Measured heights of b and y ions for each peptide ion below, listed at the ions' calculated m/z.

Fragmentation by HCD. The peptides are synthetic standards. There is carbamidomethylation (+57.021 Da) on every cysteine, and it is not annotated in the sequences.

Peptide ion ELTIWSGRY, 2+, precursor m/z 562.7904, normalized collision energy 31
182.081|6 <y1>;243.134|14 <b2>;334.661|2 <y5^2>
344.182|13 <b3>;391.203|2 <y6^2>;395.204|10 <y3>
482.236|39 <y4>;668.315|100 <y5>;781.399|21 <y6>
882.447|30 <y7>

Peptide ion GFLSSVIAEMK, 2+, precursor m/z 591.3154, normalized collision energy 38
147.113|24 <y1>;205.097|92 <b2>;278.153|55 <y2>
318.181|15 <b3>;405.213|4 <b4>;407.196|23 <y3>
478.233|65 <y4>;591.314|62 <b6>;690.385|20 <y6>
777.417|43 <y7>;864.450|100 <y8>;977.534|30 <y9>

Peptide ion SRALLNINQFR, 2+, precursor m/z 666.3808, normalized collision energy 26
175.119|89 <y1>;244.140|62 <b2>;322.187|15 <y2>
505.791|20 <b9^2>;564.289|18 <y4>;677.373|21 <y5>
768.473|19 <b7>;791.416|68 <y6>;904.500|57 <y7>
1010.574|21 <b9>;1017.584|18 <y8>;1088.621|100 <y9>
1157.643|53 <b10>

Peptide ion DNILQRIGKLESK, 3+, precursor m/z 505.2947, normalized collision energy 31
147.113|4 <y1>;230.077|64 <b2>;234.145|25 <y2>
343.161|13 <b3>;363.187|3 <y3>;370.706|2 <b6^2>
456.245|1 <b4>;465.790|9 <y8^2>;476.271|5 <y4>
529.819|39 <y9^2>;576.348|1 <b10^2>;586.362|100 <y10^2>
604.366|1 <y5>;640.870|4 <b11^2>;642.904|46 <y11^2>
661.388|5 <y6>;699.925|2 <y12^2>;740.405|1 <b6>

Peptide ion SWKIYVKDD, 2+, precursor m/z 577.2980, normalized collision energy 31
134.045|8 <y1>;249.072|42 <y2>;274.119|96 <b2>
377.167|100 <y3>;402.214|19 <b3>;440.742|88 <y7^2>
476.235|42 <y4>;510.779|58 <b8^2>;515.298|62 <b4>
533.782|19 <y8^2>;639.298|96 <y5>;678.361|23 <b5>
752.383|88 <y6>;777.429|38 <b6>;880.477|92 <y7>
905.524|8 <b7>

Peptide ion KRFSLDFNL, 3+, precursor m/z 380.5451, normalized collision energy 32
132.102|33 <y1>;260.156|4 <b4^2>;285.203|3 <b2>
316.698|10 <b5^2>;374.211|60 <b6^2>;432.272|5 <b3>
447.745|8 <b7^2>;504.767|7 <b8^2>;519.304|9 <b4>
632.388|18 <b5>;747.415|100 <b6>;894.483|8 <b7>

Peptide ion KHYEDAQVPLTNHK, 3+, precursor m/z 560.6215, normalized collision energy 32
147.113|4 <y1>;266.161|8 <b2>;284.172|7 <y2>
337.151|2 <b5^2>;355.203|48 <y6^2>;372.669|6 <b6^2>
398.215|4 <y3>;404.737|2 <y7^2>;429.224|1 <b3>
436.698|25 <b7^2>;486.233|4 <b8^2>;499.262|14 <y4>
558.267|3 <b4>;612.346|11 <y5>;673.294|4 <b5>
709.399|100 <y6>;744.331|14 <b6>;776.381|2 <y13^2>
808.468|6 <y7>;872.390|41 <b7>;971.458|14 <b8>

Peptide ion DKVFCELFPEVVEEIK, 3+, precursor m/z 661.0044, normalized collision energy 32
147.113|10 <y1>;244.129|5 <b2>;260.197|20 <y2>
325.652|2 <b5^2>;343.198|5 <b3>;389.239|5 <y3>
390.173|5 <b6^2>;446.715|2 <b7^2>;471.761|93 <y8^2>
490.266|9 <b4>;518.282|15 <y4>;545.295|6 <y9^2>
617.350|21 <y5>;650.297|8 <b5>;716.419|35 <y6>
779.339|39 <b6>;845.461|26 <y7>;892.423|45 <b7>
942.514|100 <y8>;1039.492|20 <b8>;1089.583|9 <y9>
1202.667|1 <y10>;1265.587|2 <b10>

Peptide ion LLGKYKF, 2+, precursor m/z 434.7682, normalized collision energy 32
166.086|20 <y1>;227.175|16 <b2>;284.197|1 <b3>
293.173|8 <y4^2>;294.181|41 <y2>;321.684|6 <y5^2>
378.226|22 <y6^2>;412.292|2 <b4>;457.245|28 <y3>
575.355|6 <b5>;585.340|9 <y4>;642.361|100 <y5>
703.450|1 <b6>;755.445|44 <y6>

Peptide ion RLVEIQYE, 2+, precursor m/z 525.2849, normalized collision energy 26
148.060|23 <y1>;249.655|1 <b4^2>;306.197|5 <b5^2>
311.124|54 <y2>;369.261|4 <b3>;370.227|5 <b6^2>
439.182|3 <y3>;451.758|2 <b7^2>;498.303|26 <b4>
611.388|29 <b5>;739.446|100 <b6>;902.509|19 <b7>

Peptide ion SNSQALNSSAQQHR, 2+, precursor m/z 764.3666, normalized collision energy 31
175.119|9 <y1>;202.082|36 <b2>;289.114|17 <b3>
312.178|18 <y2>;417.173|7 <b4>;440.236|16 <y3>
488.210|30 <b5>;556.284|8 <y10^2>;568.295|7 <y4>
601.294|7 <b6>;620.313|8 <y11^2>;639.332|18 <y5>
663.829|37 <y12^2>;726.364|33 <y6>;813.396|53 <y7>
927.439|100 <y8>;1040.523|58 <y9>;1111.560|53 <y10>
1239.619|7 <y11>

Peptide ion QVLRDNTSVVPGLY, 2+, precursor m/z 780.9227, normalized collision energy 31
182.081|13 <y1>;228.134|2 <b2>;295.165|17 <y2>
352.187|5 <y3>;449.239|100 <y4>;457.738|4 <b8^2>
507.272|3 <b9^2>;548.308|8 <y5>;556.807|1 <b10^2>
612.346|1 <b5>;914.469|5 <b8>;1013.537|23 <b9>
1112.606|82 <b10>;1266.680|4 <b12>